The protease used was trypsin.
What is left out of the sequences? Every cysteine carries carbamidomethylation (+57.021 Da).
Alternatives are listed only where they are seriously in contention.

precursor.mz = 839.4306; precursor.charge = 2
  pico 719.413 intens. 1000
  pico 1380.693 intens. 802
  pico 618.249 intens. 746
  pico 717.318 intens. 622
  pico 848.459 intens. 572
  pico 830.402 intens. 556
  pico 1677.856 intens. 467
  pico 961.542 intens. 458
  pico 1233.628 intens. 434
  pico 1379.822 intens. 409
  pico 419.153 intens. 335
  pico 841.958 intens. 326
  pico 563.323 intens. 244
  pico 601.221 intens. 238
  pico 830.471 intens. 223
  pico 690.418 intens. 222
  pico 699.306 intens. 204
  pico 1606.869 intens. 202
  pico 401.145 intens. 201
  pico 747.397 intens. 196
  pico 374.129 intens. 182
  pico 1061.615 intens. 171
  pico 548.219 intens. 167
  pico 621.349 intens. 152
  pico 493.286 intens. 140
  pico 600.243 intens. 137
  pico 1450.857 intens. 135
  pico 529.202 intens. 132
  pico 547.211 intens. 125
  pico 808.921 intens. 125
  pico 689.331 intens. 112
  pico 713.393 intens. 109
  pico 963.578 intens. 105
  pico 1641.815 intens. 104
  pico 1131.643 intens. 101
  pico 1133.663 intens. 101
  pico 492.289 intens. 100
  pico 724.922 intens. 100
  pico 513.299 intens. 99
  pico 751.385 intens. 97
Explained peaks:
ion	m/z
y4	492.289
y5 +A	563.323
y7 +GV	719.413
y8 +E	848.459
y9 +L	961.542
y11 +AV	1131.643
b4	419.153
b5 +Q	547.211
b6 +A	618.249
b7 +V	717.318
b8 +L	830.402
y12-H2O++	621.349
b4-H2O	401.145
b5-H2O	529.202
b6-H2O	600.243
b6-NH3	601.221
b7-H2O	699.306
precursor	1677.856
Putative IDs:
1. ADMTQAVLEGVAFGLR | high, 99%
Mods: none
Cleavages seen: 8 of 15
Neutral mass: 1676.847 Da
Residues whose order the peaks leave open: A1-T4, G10-V11, F13-R16